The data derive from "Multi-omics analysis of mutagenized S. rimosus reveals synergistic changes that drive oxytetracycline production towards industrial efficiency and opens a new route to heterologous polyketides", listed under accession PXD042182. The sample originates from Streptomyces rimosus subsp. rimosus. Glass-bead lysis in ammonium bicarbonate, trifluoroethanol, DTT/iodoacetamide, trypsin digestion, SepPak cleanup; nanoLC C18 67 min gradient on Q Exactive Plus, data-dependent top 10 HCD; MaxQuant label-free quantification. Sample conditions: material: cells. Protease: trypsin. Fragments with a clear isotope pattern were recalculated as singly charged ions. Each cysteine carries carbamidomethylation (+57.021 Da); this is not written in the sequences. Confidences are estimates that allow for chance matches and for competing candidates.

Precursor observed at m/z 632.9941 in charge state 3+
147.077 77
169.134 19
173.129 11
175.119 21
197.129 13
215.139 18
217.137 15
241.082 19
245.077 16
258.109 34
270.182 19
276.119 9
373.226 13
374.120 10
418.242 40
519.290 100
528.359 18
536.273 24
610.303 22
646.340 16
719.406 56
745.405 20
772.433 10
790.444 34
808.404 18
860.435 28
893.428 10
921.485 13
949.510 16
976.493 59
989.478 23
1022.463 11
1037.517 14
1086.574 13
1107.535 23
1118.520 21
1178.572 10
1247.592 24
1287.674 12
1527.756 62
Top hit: LMVEHPTPAMASITGSVR
ID confidence: fairly confident, 90%
Alternatives: none in contention
Theoretical neutral mass: 1895.9597 Da; Intensity explained: 49%; Bond coverage: 8 of 17; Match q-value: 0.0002; Protein match: Gamma-aminobutyraldehyde dehydrogenase (prr2, A0ABY3Z2F9)
Assignments: y1+ at 175.119, int IT-H2O at 197.129, int IT at 215.139, a2+ at 217.137, y4+ at 418.242, y5+ at 519.290, b5+ at 610.303, y7+ at 719.406, y8-H2O+ at 772.433, y8+ at 790.444, b7+ at 808.404, y9+ at 921.485, b9+ at 976.493, b10+ at 1107.535, b11+ at 1178.572, b12-H2O+ at 1247.592, y13+ at 1287.674